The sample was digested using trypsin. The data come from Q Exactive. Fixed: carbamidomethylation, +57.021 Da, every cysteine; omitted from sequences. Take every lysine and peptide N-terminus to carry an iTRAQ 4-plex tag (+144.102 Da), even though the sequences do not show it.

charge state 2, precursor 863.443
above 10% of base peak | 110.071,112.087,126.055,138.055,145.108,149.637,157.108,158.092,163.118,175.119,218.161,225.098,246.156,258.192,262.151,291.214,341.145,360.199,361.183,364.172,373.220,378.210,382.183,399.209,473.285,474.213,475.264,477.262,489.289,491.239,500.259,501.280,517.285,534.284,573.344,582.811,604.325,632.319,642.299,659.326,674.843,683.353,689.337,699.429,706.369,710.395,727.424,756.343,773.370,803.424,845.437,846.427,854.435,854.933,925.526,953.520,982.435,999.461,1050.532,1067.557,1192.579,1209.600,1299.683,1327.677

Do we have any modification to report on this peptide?
No, none to report.

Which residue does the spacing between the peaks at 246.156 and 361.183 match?
That is a gap of 115.027, so it matches aspartate (D) (residue mass 115.027).

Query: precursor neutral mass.
1724.871 Da, obtained as 2 × (m/z − 1.00728).

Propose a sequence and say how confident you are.
* TDRPLPENPYHSR [almost certain]

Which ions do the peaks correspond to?
y1 175.119
y2 262.151
y3 399.209
y5 659.326
y6 773.370
y8 999.461
y10 1209.600
y11++ 683.353
b1 246.156
b2 361.183
b3 517.285
b5 727.424
b7 953.520
b7++ 477.262
b8 1067.557
b8++ 534.284
b9++ 582.811
b10 1327.677
y1-H2O 157.108
y1-NH3 158.092
y3-NH3 382.183
y5-NH3 642.299
y6-NH3 756.343
y8-NH3 982.435
y10-NH3 1192.579
y11-NH3++ 674.843
b3-NH3 500.259
b5-NH3 710.395
b8-NH3 1050.532
a1 218.161
a3 489.289
a5 699.429
a7 925.526
a10 1299.683
precursor-H2O++ 854.435
precursor-NH3++ 854.933
int. HS 225.098
int. PEN 341.145
Imm-H 110.071
Imm-R-NH3 112.087
whole tag 145.108